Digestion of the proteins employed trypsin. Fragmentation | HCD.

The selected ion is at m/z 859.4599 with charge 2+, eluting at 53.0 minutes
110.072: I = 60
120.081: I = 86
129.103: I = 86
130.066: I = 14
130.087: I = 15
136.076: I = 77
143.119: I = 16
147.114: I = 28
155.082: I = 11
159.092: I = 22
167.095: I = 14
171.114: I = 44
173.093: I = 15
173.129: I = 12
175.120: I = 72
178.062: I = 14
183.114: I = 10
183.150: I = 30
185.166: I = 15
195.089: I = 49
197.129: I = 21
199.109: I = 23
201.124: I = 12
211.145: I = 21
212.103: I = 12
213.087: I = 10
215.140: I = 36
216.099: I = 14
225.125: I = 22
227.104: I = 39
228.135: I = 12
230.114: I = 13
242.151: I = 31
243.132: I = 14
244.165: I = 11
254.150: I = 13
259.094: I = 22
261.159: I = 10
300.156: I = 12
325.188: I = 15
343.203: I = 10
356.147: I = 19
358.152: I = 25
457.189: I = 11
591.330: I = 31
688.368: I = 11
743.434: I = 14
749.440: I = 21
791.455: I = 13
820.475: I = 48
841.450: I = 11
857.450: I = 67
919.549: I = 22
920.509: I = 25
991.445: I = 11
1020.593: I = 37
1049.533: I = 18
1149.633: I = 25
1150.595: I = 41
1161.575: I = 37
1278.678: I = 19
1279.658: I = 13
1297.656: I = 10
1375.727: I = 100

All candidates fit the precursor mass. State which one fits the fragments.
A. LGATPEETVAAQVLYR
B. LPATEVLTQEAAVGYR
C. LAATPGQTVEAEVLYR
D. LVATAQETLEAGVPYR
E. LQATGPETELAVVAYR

A.

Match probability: 0.99
What each peak is: {"y1+": 175.120, "y6+": 749.440, "y7+": 820.475, "y8+": 919.549, "y9+": 1020.593, "y10+": 1149.633, "y11+": 1278.678, "y12+": 1375.727, "y12++": 688.368, "b2+": 171.114, "b3+": 242.151, "b4+": 343.203, "b4-H2O+": 325.188, "b12-H2O+": 1150.595, "a2+": 143.119, "internal-GAT-H2O": 212.103, "internal-GAT": 230.114, "internal-PEE": 356.147, "Y immonium": 136.076}